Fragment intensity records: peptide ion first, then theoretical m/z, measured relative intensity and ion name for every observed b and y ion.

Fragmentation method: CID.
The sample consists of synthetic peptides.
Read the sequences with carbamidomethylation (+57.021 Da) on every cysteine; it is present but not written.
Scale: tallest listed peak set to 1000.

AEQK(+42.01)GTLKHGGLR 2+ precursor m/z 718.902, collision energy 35
• 288.203 → 20 = y2
• 329.146 → 60 = b3
• 345.224 → 40 = y3
• 385.706 → 30 = b7(2+)
• 402.246 → 440 = y4
• 441.269 → 10 = y8(2+)
• 449.753 → 10 = b8(2+)
• 499.251 → 140 = b4
• 539.305 → 1000 = y5
• 546.793 → 30 = b10(2+)
• 554.833 → 240 = y10(2+)
• 556.273 → 50 = b5
• 575.304 → 20 = b11(2+)
• 618.862 → 400 = y11(2+)
• 631.846 → 20 = b12(2+)
• 657.320 → 70 = b6
• 667.400 → 410 = y6
• 683.383 → 170 = y12(2+)
• 770.404 → 130 = b7
• 780.484 → 240 = y7
• 881.532 → 160 = y8
• 898.499 → 40 = b8
• 938.553 → 780 = y9
• 1035.558 → 30 = b9
• 1092.580 → 30 = b10
• 1108.659 → 160 = y10
• 1149.601 → 30 = b11
• 1236.717 → 20 = y11
• 1262.685 → 170 = b12

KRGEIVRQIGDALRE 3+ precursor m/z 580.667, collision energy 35
• 285.203 → 57 = b2
• 304.162 → 38 = y2
• 417.246 → 19 = y3
• 420.264 → 283 = b7(2+)
• 471.267 → 113 = b4
• 484.293 → 57 = b8(2+)
• 488.283 → 906 = y4
• 529.291 → 19 = y9(2+)
• 540.835 → 94 = b9(2+)
• 569.346 → 283 = b10(2+)
• 603.310 → 38 = y5
• 626.860 → 1000 = b11(2+)
• 635.367 → 132 = y11(2+)
• 660.331 → 245 = y6
• 662.378 → 170 = b12(2+)
• 683.420 → 94 = b6
• 718.920 → 340 = b13(2+)
• 728.399 → 340 = y13(2+)
• 773.415 → 113 = y7
• 796.971 → 132 = b14(2+)
• 806.450 → 57 = y14(2+)
• 901.474 → 113 = y8

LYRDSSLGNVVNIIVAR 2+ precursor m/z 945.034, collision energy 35
• 345.224 → 103 = y3
• 433.256 → 172 = b3
• 442.290 → 34 = y8(2+)
• 446.730 → 69 = b8(2+)
• 458.309 → 138 = y4
• 527.822 → 34 = y10(2+)
• 548.283 → 552 = b4
• 553.285 → 103 = b10(2+)
• 571.393 → 69 = y5
• 584.364 → 69 = y11(2+)
• 602.820 → 69 = b11(2+)
• 627.880 → 69 = y12(2+)
• 635.315 → 103 = b5
• 659.841 → 103 = b12(2+)
• 685.436 → 345 = y6
• 716.383 → 345 = b13(2+)
• 722.347 → 103 = b6
• 728.910 → 138 = y14(2+)
• 772.925 → 172 = b14(2+)
• 784.504 → 310 = y7
• 806.960 → 276 = y15(2+)
• 822.459 → 69 = b15(2+)
• 835.431 → 207 = b7
• 857.978 → 103 = b16(2+)
• 883.572 → 345 = y8
• 888.492 → 241 = y16(2+)
• 892.452 → 138 = b8
• 997.615 → 241 = y9
• 1006.495 → 172 = b9
• 1054.637 → 724 = y10
• 1105.564 → 310 = b10
• 1167.721 → 310 = y11
• 1204.632 → 310 = b11
• 1254.753 → 276 = y12
• 1318.675 → 310 = b12
• 1341.785 → 1000 = y13
• 1431.759 → 276 = b13
• 1456.812 → 552 = y14
• 1544.843 → 276 = b14
• 1643.911 → 138 = b15
• 1714.949 → 448 = b16

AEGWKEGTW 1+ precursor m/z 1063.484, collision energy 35
• 444.188 → 250 = b4
• 492.209 → 20 = y4
• 572.283 → 120 = b5
• 620.304 → 370 = y5
• 701.325 → 490 = b6
• 758.347 → 230 = b7
• 806.383 → 130 = y6
• 859.394 → 1000 = b8
• 863.405 → 680 = y7
• 992.447 → 20 = y8

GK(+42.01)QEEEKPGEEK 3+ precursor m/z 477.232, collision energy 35
• 147.113 → 80 = y1
• 228.134 → 130 = b2
• 276.155 → 450 = y2
• 280.140 → 200 = y5(2+)
• 307.643 → 80 = b5(2+)
• 344.187 → 150 = y6(2+)
• 356.193 → 160 = b3
• 372.164 → 210 = b6(2+)
• 405.198 → 70 = y3
• 408.709 → 310 = y7(2+)
• 436.211 → 280 = b7(2+)
• 462.219 → 140 = y4
• 473.230 → 20 = y8(2+)
• 484.738 → 50 = b8(2+)
• 485.235 → 160 = b4
• 513.249 → 70 = b9(2+)
• 537.751 → 170 = y9(2+)
• 559.272 → 1000 = y5
• 577.770 → 570 = b10(2+)
• 601.780 → 130 = y10(2+)
• 614.278 → 320 = b5
• 642.291 → 510 = b11(2+)
• 686.833 → 10 = y11(2+)
• 687.367 → 50 = y6
• 743.321 → 250 = b6
• 816.410 → 30 = y7
• 871.416 → 120 = b7

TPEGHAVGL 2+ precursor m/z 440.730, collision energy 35
• 132.102 → 50 = y1
• 189.123 → 400 = y2
• 199.108 → 100 = b2
• 261.619 → 20 = b5(2+)
• 277.158 → 10 = y6(2+)
• 288.192 → 90 = y3
• 297.138 → 90 = b6(2+)
• 328.150 → 50 = b3
• 341.680 → 70 = y7(2+)
• 346.672 → 290 = b7(2+)
• 359.229 → 40 = y4
• 375.182 → 330 = b8(2+)
• 385.172 → 40 = b4
• 390.206 → 1000 = y8(2+)
• 496.288 → 10 = y5
• 522.231 → 50 = b5
• 553.309 → 120 = y6
• 593.268 → 210 = b6
• 682.352 → 200 = y7
• 692.336 → 660 = b7
• 749.358 → 130 = b8
• 779.405 → 60 = y8

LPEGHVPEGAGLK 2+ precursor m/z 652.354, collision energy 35
• 211.144 → 20 = b2
• 260.197 → 10 = y2
• 317.218 → 40 = y3
• 340.187 → 30 = b3
• 388.255 → 20 = y4
• 397.208 → 20 = b4
• 430.219 → 20 = b8(2+)
• 445.277 → 130 = y5
• 454.253 → 40 = y9(2+)
• 482.764 → 100 = y10(2+)
• 494.248 → 10 = b10(2+)
• 522.759 → 40 = b11(2+)
• 534.267 → 140 = b5
• 547.285 → 100 = y11(2+)
• 574.320 → 20 = y6
• 579.301 → 30 = b12(2+)
• 595.812 → 930 = y12(2+)
• 633.336 → 550 = b6
• 671.372 → 1000 = y7
• 770.441 → 300 = y8
• 859.431 → 60 = b8
• 907.500 → 100 = y9
• 916.452 → 10 = b9
• 964.521 → 190 = y10
• 987.489 → 40 = b10
• 1044.511 → 80 = b11
• 1093.564 → 120 = y11
• 1157.595 → 160 = b12
• 1190.616 → 10 = y12

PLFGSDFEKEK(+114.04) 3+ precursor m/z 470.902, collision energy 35
• 211.144 → 180 = b2
• 259.650 → 10 = y3(2+)
• 261.156 → 290 = y1
• 324.172 → 30 = y4(2+)
• 358.213 → 110 = b3
• 390.198 → 60 = y2
• 397.706 → 260 = y5(2+)
• 415.234 → 30 = b4
• 455.219 → 70 = y6(2+)
• 498.735 → 30 = y7(2+)
• 502.266 → 50 = b5
• 511.253 → 20 = b9(2+)
• 518.293 → 330 = y3
• 527.246 → 100 = y8(2+)
• 575.774 → 180 = b10(2+)
• 600.780 → 1000 = y9(2+)
• 617.293 → 660 = b6
• 647.336 → 350 = y4
• 657.322 → 100 = y10(2+)
• 764.361 → 110 = b7
• 794.404 → 50 = y5
• 893.404 → 40 = b8
• 909.431 → 10 = y6
• 1053.485 → 10 = y8

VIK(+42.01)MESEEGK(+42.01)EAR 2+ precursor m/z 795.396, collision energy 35
• 246.156 → 80 = y2
• 365.694 → 10 = b6(2+)
• 375.199 → 270 = y3
• 383.265 → 370 = b3
• 494.736 → 20 = b8(2+)
• 514.306 → 90 = b4
• 523.247 → 30 = b9(2+)
• 545.304 → 120 = y4
• 602.326 → 410 = y5
• 608.300 → 10 = b10(2+)
• 643.348 → 170 = b5
• 672.821 → 20 = b11(2+)
• 689.319 → 1000 = y11(2+)
• 708.340 → 20 = b12(2+)
• 730.380 → 70 = b6
• 731.368 → 370 = y6
• 745.861 → 40 = y12(2+)
• 859.423 → 100 = b7
• 860.411 → 210 = y7
• 947.443 → 370 = y8
• 988.466 → 190 = b8
• 1045.487 → 60 = b9
• 1076.485 → 400 = y9
• 1207.526 → 580 = y10
• 1215.593 → 280 = b10
• 1344.635 → 170 = b11
• 1377.631 → 70 = y11
• 1415.672 → 90 = b12